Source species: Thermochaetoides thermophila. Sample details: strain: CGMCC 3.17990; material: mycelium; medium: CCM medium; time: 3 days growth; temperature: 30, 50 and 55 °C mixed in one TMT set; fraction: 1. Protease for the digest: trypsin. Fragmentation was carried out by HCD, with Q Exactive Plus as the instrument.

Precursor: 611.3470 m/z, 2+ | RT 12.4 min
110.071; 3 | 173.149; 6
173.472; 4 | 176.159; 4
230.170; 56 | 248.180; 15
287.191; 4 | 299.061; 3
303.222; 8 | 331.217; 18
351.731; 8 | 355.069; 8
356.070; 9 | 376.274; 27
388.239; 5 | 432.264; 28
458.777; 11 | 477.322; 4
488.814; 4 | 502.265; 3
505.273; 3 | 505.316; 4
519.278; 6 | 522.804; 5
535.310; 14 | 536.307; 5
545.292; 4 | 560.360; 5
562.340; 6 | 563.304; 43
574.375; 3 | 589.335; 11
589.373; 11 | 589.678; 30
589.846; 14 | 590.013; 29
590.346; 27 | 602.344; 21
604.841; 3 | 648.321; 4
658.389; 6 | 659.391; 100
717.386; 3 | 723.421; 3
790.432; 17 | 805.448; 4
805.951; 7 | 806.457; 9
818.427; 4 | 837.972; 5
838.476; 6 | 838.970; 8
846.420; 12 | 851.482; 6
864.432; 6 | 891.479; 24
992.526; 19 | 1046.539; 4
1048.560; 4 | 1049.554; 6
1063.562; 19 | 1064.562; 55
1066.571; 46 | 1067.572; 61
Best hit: (tmt)-TTMPGEK(tmt), 99%
Precursor mass error: -3.8 ppm | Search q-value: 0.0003 | Source protein: Actin cytoskeleton-regulatory complex protein PAN1 (CTHT_0023240, G0S4R3) | Location: 194-200 | Protein's organism: Chaetomium thermophilum | Observed mass: 1220.679 Da | Stretches of unproven order: none
Assignments:
| m/z | ion |
|---|---|
| 659.391 | y4 |
| 230.170 | intact tag |
| 563.304 | b3 |
| 432.264 | b2 |
| 376.274 | y1 |
| 891.479 | y6 |
| 602.344 | precursor-18(2+) |
| 331.217 | b1 |
| 790.432 | y5 |
| 535.310 | a3 |
| 846.420 | b6 |
| 303.222 | a1 |
| 562.340 | y3 |
| 545.292 | b3-18 |
| 505.316 | y2 |
| 818.427 | a6 |